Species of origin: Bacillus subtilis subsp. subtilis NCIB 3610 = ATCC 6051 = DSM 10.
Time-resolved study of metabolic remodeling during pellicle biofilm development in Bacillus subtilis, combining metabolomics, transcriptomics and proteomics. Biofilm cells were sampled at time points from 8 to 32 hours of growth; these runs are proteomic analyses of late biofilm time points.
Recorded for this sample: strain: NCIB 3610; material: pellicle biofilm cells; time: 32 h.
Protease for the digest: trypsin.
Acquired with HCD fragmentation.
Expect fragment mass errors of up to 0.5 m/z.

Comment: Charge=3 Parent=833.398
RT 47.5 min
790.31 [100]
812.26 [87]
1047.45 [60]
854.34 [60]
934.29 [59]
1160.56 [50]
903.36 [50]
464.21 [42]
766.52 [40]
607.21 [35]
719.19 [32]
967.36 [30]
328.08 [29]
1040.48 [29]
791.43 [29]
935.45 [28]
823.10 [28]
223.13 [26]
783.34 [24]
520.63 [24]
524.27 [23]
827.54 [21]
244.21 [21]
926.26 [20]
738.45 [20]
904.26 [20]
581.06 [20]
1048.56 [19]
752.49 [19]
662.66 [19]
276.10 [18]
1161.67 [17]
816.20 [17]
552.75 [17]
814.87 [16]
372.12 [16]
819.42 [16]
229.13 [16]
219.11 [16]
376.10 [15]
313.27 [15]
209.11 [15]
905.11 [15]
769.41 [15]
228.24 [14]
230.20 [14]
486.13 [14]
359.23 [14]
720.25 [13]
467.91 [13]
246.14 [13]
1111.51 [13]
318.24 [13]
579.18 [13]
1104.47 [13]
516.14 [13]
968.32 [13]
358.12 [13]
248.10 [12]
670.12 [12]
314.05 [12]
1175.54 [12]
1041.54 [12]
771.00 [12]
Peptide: RSSFEPDDLIYAHIAGM[+15.9949]DAFAR, probability 99%
PTMs: oxidation on M17; Formula: C110H164N30O35S; Share of listed intensity explained: 45%; Backbone bonds with an ion: 14 of 21; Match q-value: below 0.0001; Taxon: Bacillus subtilis; Observed mass: 2497.172 Da
Peak identities: 246.14 [y2 +AR] | 464.21 [y4 +AF] | 579.18 [y5 +D] | 783.34 [y7 +GM[+15.9949]] | 854.34 [y8 +A] | 967.36 [y9 +I] | 1104.47 [y10 +H] | 552.75 [y10²⁺] | 1175.54 [y11 +A] | 670.12 [y12²⁺ +Y] | 244.21 [b2 +RS] | 607.21 [b5 +SFE] | 819.42 [b7 +PD] | 934.29 [b8 +D] | 467.91 [b8²⁺] | 1047.45 [b9 +L] | 524.27 [b9²⁺] | 1160.56 [b10 +I] | 766.52 [b13²⁺ +YAH] | 823.10 [b14²⁺ +I] | 229.13 [y2-NH3] | 827.54 [p-H2O³⁺] | 935.45 [b8 M+1] | 968.32 [y9 M+1] | 1048.56 [b9 M+1] | 1161.67 [b10 M+1]